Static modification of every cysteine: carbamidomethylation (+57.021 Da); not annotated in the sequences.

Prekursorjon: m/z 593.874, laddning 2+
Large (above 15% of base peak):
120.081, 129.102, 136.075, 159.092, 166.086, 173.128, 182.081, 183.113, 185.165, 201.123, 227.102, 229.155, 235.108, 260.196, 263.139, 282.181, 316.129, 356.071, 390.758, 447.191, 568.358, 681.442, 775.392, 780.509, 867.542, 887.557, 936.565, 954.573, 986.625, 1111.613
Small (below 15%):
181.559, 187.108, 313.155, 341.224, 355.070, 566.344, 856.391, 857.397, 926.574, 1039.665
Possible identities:
1) VTVGGITSVIKL (probable, 90%)
Formula: C54H99N13O16
Share of listed intensity explained: 23%
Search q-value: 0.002
Protein match: Saccharopine dehydrogenase-like oxidoreductase (SCCPDH, Q8NBX0)
Species: Homo sapiens
Neutral mass: 1185.733 Da
Peaks accounted for: 260.196 y2; 887.557 y9; 986.625 y10; 201.123 b2; 183.113 b2-H2O; 282.181 b3-H2O; 173.128 a2

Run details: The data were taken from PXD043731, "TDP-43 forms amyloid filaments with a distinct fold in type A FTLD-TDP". Organism: Homo sapiens. The study determines cryo-EM structures of assembled TDP-43 filaments from prefrontal cortex of individuals with type A FTLD-TDP. Mass spectrometry of the sarkosyl-insoluble, pronase-treated filament fraction was used to identify post-translational modifications of assembled TDP-43. The two runs are STAGE-tip fractions of chymotryptic digests; there is no control group. Digestion enzyme: chymotrypsin. The measurements used Orbitrap Eclipse as the mass spectrometer and HCD for fragmentation.